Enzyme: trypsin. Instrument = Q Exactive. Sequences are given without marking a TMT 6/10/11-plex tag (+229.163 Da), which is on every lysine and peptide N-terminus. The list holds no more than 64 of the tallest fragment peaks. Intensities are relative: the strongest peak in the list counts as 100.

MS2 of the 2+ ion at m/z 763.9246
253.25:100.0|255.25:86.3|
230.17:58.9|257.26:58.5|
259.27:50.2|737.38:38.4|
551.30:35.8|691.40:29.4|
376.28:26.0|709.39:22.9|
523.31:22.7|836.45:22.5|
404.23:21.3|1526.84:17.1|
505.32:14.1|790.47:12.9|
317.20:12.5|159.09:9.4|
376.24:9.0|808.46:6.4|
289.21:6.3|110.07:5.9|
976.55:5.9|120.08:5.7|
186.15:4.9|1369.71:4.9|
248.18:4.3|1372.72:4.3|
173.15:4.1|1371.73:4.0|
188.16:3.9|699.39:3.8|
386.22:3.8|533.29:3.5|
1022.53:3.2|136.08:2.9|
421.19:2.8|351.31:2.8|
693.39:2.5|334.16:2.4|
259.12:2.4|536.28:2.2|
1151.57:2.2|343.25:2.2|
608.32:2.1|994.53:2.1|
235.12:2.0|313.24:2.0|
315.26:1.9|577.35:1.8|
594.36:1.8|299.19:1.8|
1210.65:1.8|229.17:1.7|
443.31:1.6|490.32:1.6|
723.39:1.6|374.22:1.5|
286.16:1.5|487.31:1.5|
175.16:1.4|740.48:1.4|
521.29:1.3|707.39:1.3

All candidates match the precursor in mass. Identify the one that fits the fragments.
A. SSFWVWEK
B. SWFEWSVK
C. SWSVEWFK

A (SSFWVWEK).

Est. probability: 0.99
Identified fragments: y1 at 376.28; y2 at 505.32; y3 at 691.40; y4 at 790.47; y5 at 976.55; y7 at 1210.65; b1 at 317.20; b2 at 404.23; b3 at 551.30; b4 at 737.38; b5 at 836.45; b6 at 1022.53; b7 at 1151.57; y2-H2O at 487.31; b2-H2O at 386.22; b3-H2O at 533.29; a1 at 289.21; a2 at 376.24; a3 at 523.31; a4 at 709.39; a5 at 808.46; a6 at 994.53; parent at 1526.84; int(SFW) at 421.19; Imm-F at 120.08; Imm-W at 159.09; cleaved tag at 230.17